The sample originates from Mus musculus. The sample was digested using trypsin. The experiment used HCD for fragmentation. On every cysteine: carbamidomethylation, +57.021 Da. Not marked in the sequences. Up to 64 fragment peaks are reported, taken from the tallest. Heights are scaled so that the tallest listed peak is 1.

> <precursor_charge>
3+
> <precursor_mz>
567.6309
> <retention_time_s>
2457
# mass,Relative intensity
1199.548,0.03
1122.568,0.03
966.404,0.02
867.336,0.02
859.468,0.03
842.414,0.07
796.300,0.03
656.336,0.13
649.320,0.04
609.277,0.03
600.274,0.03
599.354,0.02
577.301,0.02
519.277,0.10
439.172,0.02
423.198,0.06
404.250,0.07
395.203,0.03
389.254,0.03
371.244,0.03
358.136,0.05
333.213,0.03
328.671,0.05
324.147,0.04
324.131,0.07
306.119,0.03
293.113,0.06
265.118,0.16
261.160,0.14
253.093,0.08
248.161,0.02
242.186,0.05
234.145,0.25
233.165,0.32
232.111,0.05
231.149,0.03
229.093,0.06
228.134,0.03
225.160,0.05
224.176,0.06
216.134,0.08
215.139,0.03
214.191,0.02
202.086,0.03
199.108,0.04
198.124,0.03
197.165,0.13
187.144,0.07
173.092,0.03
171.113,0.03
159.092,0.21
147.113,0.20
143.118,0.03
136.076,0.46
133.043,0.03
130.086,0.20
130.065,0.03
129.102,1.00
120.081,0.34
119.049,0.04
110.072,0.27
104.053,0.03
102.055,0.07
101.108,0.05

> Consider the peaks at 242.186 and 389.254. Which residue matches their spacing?
The observed gap, 147.068, agrees with the residue mass of phenylalanine (F), 147.068.

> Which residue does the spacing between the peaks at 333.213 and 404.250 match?
The two peaks differ by 71.037; this matches alanine (A), residue mass 71.037.

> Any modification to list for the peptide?
No modifications to list.

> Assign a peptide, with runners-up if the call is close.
{"KLFINNEWHDAVSK": 0.99}

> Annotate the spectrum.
[(101.108, "a1+"), (102.055, "imm E"), (110.072, "imm H"), (120.081, "imm F"), (129.102, "y1-H2O+"), (130.086, "y1-NH3+"), (143.118, "internal AV-CO"), (147.113, "y1+"), (159.092, "imm W"), (171.113, "internal AV"), (214.191, "a2+"), (216.134, "y2-H2O+"), (224.176, "b2-H2O+"), (225.160, "b2-NH3+"), (228.134, "internal IN"), (229.093, "internal NN"), (233.165, "internal LF-CO"), (234.145, "y2+"), (242.186, "b2+"), (253.093, "internal HD"), (261.160, "internal LF"), (324.131, "internal HDA"), (324.147, "internal WH"), (328.671, "y6++"), (333.213, "y3+"), (358.136, "internal NNE"), (371.244, "b3-H2O+"), (389.254, "b3+"), (404.250, "y4+"), (423.198, "internal HDAV"), (439.172, "internal WHD"), (519.277, "y5+"), (599.354, "b5-NH3+"), (600.274, "y10++"), (649.320, "b10++"), (656.336, "y6+"), (842.414, "y7+"), (859.468, "b7+"), (1199.548, "y10+")]

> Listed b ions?
b2, b3, b7 and b10.

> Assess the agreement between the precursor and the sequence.
The error is +1.6 ppm relative to the theoretical m/z of 567.6300.

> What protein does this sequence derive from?
Aldehyde dehydrogenase X, mitochondrial (Aldh1b1, Q9CZS1), residues 40 to 53.

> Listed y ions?
y1, y2, y3, y4, y5, y6, y7 and y10.